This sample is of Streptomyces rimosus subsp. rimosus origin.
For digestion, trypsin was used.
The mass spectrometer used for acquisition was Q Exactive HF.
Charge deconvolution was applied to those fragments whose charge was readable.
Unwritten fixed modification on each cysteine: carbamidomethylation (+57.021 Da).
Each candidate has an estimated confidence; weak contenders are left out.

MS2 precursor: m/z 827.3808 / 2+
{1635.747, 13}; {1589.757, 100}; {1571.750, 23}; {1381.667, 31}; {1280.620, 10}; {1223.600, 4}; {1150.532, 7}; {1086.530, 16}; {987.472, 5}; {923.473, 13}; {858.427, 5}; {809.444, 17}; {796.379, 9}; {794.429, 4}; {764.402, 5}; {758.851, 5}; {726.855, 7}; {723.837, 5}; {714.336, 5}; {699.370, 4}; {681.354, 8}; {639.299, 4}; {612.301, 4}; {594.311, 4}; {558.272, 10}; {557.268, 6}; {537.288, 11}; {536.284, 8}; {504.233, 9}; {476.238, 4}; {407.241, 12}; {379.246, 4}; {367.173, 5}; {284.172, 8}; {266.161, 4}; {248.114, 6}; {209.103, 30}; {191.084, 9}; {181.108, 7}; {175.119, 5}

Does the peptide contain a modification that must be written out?
Yes. Mods: oxidation on M14.

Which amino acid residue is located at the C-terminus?
Arginine, written R.

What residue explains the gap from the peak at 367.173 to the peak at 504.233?
Spacing 137.060 -> histidine (H), residue mass 137.059.

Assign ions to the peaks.
y1 = 175.119 | a2 = 181.108 | b2 = 209.103 | b4 = 367.173 | a5 = 476.238 | b5 = 504.233 | y13-H2O 2+ = 714.336 | y14-CH4SO 2+ = 726.855 | y14 2+ = 758.851 | y8-CH4SO = 794.429 | y8 = 858.427 | y9-CH4SO = 923.473 | y9 = 987.472 | y10-CH4SO = 1086.530 | y10 = 1150.532 | y11-CH4SO = 1223.600 | y12-CH4SO = 1280.620 | y13-CH4SO = 1381.667

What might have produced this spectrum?
1) HATGHYEATGHAVM(+15.99)R	confident